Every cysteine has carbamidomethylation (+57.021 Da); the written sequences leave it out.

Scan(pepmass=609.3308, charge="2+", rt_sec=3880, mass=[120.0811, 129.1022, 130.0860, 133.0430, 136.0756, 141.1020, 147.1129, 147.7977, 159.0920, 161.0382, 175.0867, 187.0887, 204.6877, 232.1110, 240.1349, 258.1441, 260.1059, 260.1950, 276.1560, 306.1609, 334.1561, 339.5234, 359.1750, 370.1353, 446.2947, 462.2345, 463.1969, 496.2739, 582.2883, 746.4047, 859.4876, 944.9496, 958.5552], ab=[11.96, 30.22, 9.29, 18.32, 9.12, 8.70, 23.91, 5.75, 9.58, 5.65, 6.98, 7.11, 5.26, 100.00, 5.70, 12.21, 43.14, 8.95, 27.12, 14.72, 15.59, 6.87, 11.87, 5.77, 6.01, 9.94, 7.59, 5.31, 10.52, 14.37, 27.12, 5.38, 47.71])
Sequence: CVVLDNASVLK (prob. 99%)
PTMs: only the fixed ones
Formula: C52H92N14O17S
Intensity explained: 67%
Bonds covered: 6 of 10
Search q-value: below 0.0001
Taxon: Trichoplusia ni
Measured neutral mass: 1216.647 Da
Fragment matches: 129.1022 y1-H2O, 130.0860 y1-NH3, 133.0430 a1, 147.1129 y1, 232.1110 a2, 240.1349 internal ASV-H2O, 258.1441 internal ASV, 260.1059 b2, 260.1950 y2, 359.1750 b3, 446.2947 y4, 746.4047 y7, 859.4876 y8, 958.5552 y9

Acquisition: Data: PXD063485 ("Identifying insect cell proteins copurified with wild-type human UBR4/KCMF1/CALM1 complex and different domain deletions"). Derived from Trichoplusia ni. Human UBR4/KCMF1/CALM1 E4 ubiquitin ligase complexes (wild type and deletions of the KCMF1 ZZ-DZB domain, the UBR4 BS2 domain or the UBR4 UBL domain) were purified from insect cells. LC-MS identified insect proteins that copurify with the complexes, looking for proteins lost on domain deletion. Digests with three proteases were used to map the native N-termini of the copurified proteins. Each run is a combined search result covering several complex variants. Experimental condition: strain: High Five cells; material: purified recombinant human UBR4/KCMF1/CALM1 complex with copurified insect proteins; extract: HisTrap affinity and size-exclusion purification. Protease used: trypsin. Spectra were acquired by HCD fragmentation; the instrument was Orbitrap Exploris 480.